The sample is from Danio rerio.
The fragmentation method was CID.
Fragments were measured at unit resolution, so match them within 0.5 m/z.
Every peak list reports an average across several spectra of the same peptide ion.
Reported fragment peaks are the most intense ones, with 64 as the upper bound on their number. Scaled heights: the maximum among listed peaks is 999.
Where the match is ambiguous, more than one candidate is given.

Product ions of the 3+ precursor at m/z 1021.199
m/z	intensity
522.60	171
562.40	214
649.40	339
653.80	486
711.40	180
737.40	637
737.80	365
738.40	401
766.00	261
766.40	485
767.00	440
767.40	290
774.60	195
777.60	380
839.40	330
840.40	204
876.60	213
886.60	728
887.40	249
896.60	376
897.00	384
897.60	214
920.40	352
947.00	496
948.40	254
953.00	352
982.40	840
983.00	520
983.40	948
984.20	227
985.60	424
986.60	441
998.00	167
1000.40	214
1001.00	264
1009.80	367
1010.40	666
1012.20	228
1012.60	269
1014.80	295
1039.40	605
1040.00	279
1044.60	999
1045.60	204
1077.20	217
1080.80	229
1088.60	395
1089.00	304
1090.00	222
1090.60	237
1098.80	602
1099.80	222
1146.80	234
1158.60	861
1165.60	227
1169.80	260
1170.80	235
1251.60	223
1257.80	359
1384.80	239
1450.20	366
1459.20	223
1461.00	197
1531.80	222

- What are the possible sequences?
  LLADC(cam)LSIVIATNFGPAFNPAVQSTWQK (99%)

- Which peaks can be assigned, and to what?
  y4 = 562.40; y5 = 649.40; y13++ = 737.40; y14++ = 766.00; y6 = 777.60; y15++ = 839.40; y7 = 876.60; b8 = 886.60; b8 isotope = 887.40; y16++ = 896.60; y17++ = 947.00; b18++ = 953.00; y18++ = 982.40; b9 = 985.60; b19++ = 1009.80; y19++ = 1039.40; y9 = 1044.60; y9 isotope = 1045.60; y20++ = 1088.60; b10 = 1098.80; b10 isotope = 1099.80; y10 = 1158.60; b11 = 1169.80; b11 isotope = 1170.80; b13 = 1384.80; b14 = 1531.80

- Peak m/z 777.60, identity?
  For m/z 777.60, the assignment is y6: the last 6 residues (QSTWQK), charge 1+.

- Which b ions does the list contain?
  b8, b9, b10, b11, b13, b14, b18 and b19.